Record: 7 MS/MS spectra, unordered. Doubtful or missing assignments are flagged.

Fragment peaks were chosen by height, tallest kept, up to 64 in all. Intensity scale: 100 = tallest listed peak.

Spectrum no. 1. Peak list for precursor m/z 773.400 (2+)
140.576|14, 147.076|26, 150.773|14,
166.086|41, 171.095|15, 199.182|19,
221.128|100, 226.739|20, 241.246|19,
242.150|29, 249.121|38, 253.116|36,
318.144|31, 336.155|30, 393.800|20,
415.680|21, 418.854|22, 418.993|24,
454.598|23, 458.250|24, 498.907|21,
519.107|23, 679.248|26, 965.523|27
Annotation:
- 166.086: y1
- 253.116: y2
- 249.121: b2
- 336.155: b3
- 965.523: b8
- 318.144: b3-H2O
- 221.128: a2
- 242.150: int. QL
Candidate sequences: {"TFSLFQQLIQSSF": "leaning, 80%"}
Neutral mass: 1544.785 Da

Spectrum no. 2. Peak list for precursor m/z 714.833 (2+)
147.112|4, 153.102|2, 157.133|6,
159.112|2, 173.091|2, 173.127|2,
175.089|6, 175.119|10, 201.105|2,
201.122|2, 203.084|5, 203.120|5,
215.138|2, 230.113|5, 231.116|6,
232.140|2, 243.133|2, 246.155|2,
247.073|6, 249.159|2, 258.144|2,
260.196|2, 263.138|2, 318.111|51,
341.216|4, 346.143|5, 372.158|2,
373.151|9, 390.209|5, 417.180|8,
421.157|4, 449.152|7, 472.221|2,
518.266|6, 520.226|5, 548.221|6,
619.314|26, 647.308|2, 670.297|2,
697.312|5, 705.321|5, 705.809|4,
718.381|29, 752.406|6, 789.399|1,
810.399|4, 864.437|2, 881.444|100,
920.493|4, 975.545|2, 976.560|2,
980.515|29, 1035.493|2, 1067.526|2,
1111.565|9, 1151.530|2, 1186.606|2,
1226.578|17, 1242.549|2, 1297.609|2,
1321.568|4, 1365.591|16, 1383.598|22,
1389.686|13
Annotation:
- 175.119: y1
- 232.140: y2
- 390.209: y4
- 518.266: y5
- 619.314: y6
- 718.381: y7
- 881.444: y8
- 980.515: y9
- 1111.565: y10
- 1226.578: y11
- 1297.609: y12
- 203.084: b2
- 318.111: b3
- 449.152: b4
- 548.221: b5
- 175.089: a2
- 421.157: a4
- 520.226: a5
- 173.127: int. VT-CO
- 201.122: int. VT
- 203.120: int. MV-CO
- 230.113: int. TQ
- 231.116: int. MV
- 247.073: int. DM
- 263.138: int. VY
- 346.143: int. DMV
- 417.180: int. ADMV
Candidate sequences: {"MADMVYVTQSAGR": "confident, 99%"}
Chemical formula: C59H97N17O20S2 | Neutral mass: 1427.651 Da

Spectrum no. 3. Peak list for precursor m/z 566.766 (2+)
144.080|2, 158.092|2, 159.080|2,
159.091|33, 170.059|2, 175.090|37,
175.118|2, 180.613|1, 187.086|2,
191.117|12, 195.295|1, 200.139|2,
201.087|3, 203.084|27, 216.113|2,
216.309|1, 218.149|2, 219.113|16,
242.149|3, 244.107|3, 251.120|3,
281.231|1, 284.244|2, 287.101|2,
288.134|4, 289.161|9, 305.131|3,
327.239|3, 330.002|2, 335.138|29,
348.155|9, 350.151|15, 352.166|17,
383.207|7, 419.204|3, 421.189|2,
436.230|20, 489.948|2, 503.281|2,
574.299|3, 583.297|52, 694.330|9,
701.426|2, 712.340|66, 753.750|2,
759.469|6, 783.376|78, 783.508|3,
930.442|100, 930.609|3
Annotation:
- 175.118: y1
- 289.161: y3
- 436.230: y4
- 583.297: y5
- 712.340: y6
- 783.376: y7
- 930.442: y8
- 203.084: b2
- 350.151: b3
- 421.189: b4
- 158.092: y1-NH3
- 419.204: y4-NH3
- 694.330: y6-H2O
- 175.090: a2
- 191.117: int. FA-CO
- 201.087: int. AE
- 219.113: int. FA
- 348.155: int. FAE
- 352.166: int. FFG
Candidate sequences: {"AMFAEFFGGR": "confident, 99%"}
Chemical formula: C53H73N13O13S | Neutral mass: 1131.517 Da

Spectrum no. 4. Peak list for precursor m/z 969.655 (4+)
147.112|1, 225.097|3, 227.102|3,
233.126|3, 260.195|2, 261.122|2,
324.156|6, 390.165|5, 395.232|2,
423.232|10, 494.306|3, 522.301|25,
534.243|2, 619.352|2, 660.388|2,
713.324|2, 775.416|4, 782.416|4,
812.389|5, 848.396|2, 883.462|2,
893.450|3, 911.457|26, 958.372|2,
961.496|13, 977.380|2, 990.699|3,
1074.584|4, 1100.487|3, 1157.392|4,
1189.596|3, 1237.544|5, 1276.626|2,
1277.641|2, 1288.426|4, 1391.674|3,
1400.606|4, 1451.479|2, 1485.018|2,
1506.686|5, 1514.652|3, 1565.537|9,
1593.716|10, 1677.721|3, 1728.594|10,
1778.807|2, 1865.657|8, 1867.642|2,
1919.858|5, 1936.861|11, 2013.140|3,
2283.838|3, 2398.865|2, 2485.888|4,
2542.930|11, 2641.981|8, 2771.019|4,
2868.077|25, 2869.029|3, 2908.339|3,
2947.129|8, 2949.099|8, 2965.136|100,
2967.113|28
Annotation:
- 534.243: y5
- 1157.392: y11
- 1288.426: y12
- 1451.479: y13
- 1565.537: y14
- 1728.594: y15
- 1865.657: y16
- 2283.838: y20
- 2398.865: y21
- 2485.888: y22
- 2542.930: y23
- 2641.981: y24
- 2771.019: y25
- 2868.077: y26
- 2965.136: y27
- 225.097: b2
- 423.232: b4
- 522.301: b5
- 619.352: b6
- 782.416: b7
- 911.457: b8
- 2947.129: y27-H2O
- 893.450: b8-H2O
- 1778.807: b17-H2O
- 494.306: a5
- 883.462: a8
- 227.102: int. EP
- 233.126: int. PY-CO
- 261.122: int. PY
- 324.156: int. EPP
- 390.165: int. PYE
Candidate sequences: {"HSVVVPYEPPEVGSDCTTIHYNYMCNS[Dehydrated]SCM[Oxidation]GGMNR": "tentative, 40%", "HSVVVPYEPPEVGSDCTTIHYNYMCNSS[Dehydrated]CM[Oxidation]GGMNR": "tentative, 40%"}
The doubt is over which residue is modified.
Neutral mass: 3874.591 Da

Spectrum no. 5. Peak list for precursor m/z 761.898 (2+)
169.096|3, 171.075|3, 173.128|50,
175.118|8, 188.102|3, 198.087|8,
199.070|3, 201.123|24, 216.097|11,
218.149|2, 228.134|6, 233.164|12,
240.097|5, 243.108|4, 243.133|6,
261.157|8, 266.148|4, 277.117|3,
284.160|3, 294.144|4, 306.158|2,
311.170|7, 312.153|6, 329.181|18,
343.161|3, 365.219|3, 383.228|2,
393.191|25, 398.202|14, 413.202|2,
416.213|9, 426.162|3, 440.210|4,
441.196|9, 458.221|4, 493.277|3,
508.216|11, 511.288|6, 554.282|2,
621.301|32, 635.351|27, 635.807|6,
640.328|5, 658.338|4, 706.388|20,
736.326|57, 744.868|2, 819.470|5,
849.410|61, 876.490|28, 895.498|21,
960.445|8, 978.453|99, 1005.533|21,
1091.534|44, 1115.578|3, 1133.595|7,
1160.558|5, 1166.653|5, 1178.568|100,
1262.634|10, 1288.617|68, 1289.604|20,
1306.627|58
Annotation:
- 175.118: y1
- 635.351: y5
- 706.388: y6
- 819.470: y7
- 876.490: y8
- 1005.533: y9
- 1133.595: y10
- 1262.634: y11
- 261.157: b2
- 1115.578: y10-H2O
- 233.164: a2
Candidate sequences: {"LFEQEGLAPYLSR": "fairly confident, 90%"}
Chemical formula: C70H107N17O21 | Neutral mass: 1521.781 Da

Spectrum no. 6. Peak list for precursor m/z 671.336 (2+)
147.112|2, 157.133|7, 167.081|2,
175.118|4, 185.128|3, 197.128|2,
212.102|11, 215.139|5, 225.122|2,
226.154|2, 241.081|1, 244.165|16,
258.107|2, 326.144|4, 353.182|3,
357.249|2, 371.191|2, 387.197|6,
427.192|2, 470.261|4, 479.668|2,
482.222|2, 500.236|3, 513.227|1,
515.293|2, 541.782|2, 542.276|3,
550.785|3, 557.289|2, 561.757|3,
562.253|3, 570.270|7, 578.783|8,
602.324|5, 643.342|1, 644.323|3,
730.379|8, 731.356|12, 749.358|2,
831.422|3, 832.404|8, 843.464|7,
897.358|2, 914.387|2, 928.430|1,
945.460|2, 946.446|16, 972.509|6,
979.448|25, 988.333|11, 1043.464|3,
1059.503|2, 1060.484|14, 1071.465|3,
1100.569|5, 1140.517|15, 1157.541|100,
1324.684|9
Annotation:
- 147.112: y1
- 244.165: y2
- 470.261: y4
- 557.289: y5
- 644.323: y6
- 731.356: y7
- 832.404: y8
- 946.446: y9
- 1060.484: y10
- 1157.541: y11
- 185.128: b2
- 226.154: y2-H2O
- 928.430: y9-H2O
- 1043.464: y10-NH3
- 1140.517: y11-NH3
- 570.270: y11-H2O^2
- 157.133: a2
- 212.102: int. PN
- 326.144: int. PNN
- 427.192: int. PNNT
Candidate sequences: {"ALPNNTSSSPQ[Deamidated]PK": "confident, 98%"}
Chemical formula: C56H92N16O22 | Neutral mass: 1340.657 Da

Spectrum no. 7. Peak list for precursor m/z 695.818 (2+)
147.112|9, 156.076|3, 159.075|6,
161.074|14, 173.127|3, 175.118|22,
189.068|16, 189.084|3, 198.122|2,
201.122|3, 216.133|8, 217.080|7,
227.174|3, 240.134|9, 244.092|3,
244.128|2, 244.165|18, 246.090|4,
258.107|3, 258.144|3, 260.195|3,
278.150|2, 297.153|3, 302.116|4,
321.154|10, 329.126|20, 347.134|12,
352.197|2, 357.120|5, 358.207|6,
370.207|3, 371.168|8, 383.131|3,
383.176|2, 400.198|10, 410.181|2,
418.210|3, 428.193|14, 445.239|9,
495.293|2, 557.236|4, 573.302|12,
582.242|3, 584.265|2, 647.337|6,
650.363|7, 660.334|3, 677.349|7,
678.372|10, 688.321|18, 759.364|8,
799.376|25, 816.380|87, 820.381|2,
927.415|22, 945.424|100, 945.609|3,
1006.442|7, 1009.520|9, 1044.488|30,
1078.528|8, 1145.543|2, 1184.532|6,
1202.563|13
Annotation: none
Candidate sequences: no reliable match
Neutral mass: 1389.621 Da

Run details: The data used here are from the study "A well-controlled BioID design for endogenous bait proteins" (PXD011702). Sample: Homo sapiens. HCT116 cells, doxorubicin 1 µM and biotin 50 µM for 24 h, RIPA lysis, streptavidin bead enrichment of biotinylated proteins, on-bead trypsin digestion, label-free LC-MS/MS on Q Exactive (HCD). Digestion of the proteins employed trypsin. MS instrument: Q Exactive. Note that fragments of known charge are reported as if singly charged.